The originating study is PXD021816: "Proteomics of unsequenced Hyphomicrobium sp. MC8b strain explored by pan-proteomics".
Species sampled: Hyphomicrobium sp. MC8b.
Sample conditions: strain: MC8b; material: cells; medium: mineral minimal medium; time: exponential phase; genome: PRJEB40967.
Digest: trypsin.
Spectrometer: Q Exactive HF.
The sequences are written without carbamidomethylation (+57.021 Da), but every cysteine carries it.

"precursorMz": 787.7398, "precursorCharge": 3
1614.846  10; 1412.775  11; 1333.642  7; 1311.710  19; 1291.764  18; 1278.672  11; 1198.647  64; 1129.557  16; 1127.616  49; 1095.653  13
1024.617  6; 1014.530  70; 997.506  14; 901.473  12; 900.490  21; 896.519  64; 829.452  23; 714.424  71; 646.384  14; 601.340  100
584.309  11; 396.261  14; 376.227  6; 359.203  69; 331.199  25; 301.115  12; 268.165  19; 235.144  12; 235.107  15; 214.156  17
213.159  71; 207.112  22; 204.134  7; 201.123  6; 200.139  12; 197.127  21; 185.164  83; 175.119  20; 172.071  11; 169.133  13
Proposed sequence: no reliable match
Measured neutral mass: 2360.198 Da